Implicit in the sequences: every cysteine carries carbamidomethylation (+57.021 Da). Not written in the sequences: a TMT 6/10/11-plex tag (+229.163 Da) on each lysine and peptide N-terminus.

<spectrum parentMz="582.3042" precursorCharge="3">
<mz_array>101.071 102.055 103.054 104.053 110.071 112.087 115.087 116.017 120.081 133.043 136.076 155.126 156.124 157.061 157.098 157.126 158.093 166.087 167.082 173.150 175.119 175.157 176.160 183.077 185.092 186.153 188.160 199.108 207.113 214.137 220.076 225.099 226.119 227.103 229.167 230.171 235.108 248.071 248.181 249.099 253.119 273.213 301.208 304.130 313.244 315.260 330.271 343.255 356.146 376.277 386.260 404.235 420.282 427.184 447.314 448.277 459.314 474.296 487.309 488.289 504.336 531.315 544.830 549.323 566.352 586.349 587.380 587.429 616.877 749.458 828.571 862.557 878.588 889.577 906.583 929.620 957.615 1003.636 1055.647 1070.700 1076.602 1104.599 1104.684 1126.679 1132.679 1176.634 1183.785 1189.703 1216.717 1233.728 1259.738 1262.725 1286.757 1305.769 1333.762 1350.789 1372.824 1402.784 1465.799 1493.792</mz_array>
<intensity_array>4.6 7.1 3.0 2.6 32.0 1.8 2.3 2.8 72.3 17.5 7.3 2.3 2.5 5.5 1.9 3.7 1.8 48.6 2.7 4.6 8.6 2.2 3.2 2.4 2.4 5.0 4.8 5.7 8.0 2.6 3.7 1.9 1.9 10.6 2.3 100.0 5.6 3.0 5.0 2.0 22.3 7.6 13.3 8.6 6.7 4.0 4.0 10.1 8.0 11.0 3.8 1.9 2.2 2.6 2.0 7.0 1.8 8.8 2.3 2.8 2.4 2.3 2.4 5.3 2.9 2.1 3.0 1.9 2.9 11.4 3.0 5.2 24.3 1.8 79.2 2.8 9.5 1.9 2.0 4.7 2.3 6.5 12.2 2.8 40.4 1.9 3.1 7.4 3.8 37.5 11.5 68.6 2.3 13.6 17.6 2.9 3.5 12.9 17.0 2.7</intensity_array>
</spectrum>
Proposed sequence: AFTKPEEACSF 99%
Calculated monoisotopic mass: 1743.8908 Da; Mass error: +0.0 ppm; Source protein: Trifunctional purine biosynthetic protein adenosine-3 (GART, P22102); Location: 126-136; Organism: Homo sapiens; Neutral mass: 1743.891 Da; Specificity: one end was not made by the enzyme
Peak labels:
102.055  imm E
120.081  imm F
133.043  imm C(cam)
166.087  y1
230.171  cleaved tag
235.108  y2-H2O
253.119  y2
273.213  a1
301.208  b1
356.146  int(PEE)
420.282  a2
427.184  int(PEEA)
448.277  b2
531.315  b3-H2O
549.323  b3
878.588  a4
906.583  b4
1003.636  b5
1104.684  a6
1132.679  b6

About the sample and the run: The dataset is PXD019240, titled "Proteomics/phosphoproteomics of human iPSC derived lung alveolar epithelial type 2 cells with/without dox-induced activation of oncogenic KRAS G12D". The sample was taken from Homo sapiens. The sample: strain: iPSC line with NKX2-1 GFP and SFTPC tdTomato reporters; material: iPSC-derived alveolar epithelial type 2 cells; genotype: doxycycline-inducible KRAS G12D in AAVS1; extract: whole proteome; tmt mix: doxycycline vs vehicle. Protein cleavage by trypsin. Data were collected on Q Exactive HF-X. Multiply charged fragments may be listed at their singly charged m/z, since the data were charge-deconvoluted.